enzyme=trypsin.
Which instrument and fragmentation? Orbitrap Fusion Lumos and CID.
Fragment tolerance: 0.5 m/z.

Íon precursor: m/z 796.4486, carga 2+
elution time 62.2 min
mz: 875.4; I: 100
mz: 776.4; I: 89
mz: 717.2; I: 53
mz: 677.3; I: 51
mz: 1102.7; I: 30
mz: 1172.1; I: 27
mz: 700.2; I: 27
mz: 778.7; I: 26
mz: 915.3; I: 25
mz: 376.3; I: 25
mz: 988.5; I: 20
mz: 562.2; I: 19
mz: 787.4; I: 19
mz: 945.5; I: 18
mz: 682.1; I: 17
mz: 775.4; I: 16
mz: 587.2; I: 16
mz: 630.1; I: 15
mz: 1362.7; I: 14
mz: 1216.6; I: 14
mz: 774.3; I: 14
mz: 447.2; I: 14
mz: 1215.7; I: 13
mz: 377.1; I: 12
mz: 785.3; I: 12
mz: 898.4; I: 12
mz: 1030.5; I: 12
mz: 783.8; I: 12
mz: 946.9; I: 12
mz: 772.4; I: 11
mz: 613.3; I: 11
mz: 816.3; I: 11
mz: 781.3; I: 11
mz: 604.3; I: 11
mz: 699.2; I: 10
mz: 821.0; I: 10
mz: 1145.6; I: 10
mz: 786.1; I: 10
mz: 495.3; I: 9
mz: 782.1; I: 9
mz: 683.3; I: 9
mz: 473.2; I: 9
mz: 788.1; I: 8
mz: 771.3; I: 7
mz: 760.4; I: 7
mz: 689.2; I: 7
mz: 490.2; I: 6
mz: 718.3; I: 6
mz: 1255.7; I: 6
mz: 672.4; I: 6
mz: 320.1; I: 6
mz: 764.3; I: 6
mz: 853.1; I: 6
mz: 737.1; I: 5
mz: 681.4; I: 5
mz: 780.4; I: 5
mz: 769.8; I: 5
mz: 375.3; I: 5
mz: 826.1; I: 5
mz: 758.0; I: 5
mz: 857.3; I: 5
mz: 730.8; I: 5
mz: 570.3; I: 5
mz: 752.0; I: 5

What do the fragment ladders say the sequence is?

Given a precursor m/z of 796.4486 and a charge of 2+, the neutral mass equals 1590.883 Da.

y ions read from the C-terminal end; the starting point is water plus a proton (19.018):
y1 376.3: +357.3 = K(+229.16)
y2 447.2: +70.9 = A
y3 562.2: +115.0 = D
y4 677.3: +115.1 = D
y5 776.4: +99.1 = V
y6 875.4: +99.0 = V
y7 988.5: +113.1 = L/I
y8 1102.7: +114.2 = N
y9 1215.7: +113.0 = L/I
y10 1362.7: +147.0 = F
Going from the last y ion to the whole peptide (MH+): 229.2 = possibly D + N, or Q + T (order not shown)

The b ions, taken from the N-terminus, build up from a proton (1.007):
b? 377.1: +376.1 = a stretch of undetermined residues
b? 490.2: +113.1 = L/I
b? 604.3: +114.1 = N
b? 717.2: +112.9 = L/I
b? 816.3: +99.1 = V
b? 1030.5: +214.2 = possibly D + V, or L/I + T (order not shown)
b? 1145.6: +115.1 = D
b? 1216.6: +71.0 = A
Whole peptide (MH+, less water) minus the last b ion: 357.3 = K(+229.16)

Putting the steps together: [229.2 Da]FLNLVVDDAK[TMT6plex]. This is not a full sequence. I and L are not distinguished.

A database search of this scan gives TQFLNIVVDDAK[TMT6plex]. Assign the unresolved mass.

The gap of 229.2 is TQ, calculated 229.106.
Whole peptide: calculated 1590.882 Da, measured 1590.883.

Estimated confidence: 99%
Peak labels: y1 at 376.3, b3 at 377.1, y2 at 447.2, b4-NH3 at 473.2, b4 at 490.2, y7²⁺ at 495.3, y3 at 562.2, b5-NH3 at 587.2, b5 at 604.3, y4 at 677.3, y10²⁺ at 682.1, b6-NH3 at 700.2, b6 at 717.2, b6 M+1 at 718.3, y5 at 776.4, p-H2O²⁺ at 787.4, b7 at 816.3, y6 at 875.4, b8-NH3 at 898.4, y7 at 988.5, b9 at 1030.5, y8 at 1102.7, b10 at 1145.6, y9 at 1215.7, b11 at 1216.6, y10 at 1362.7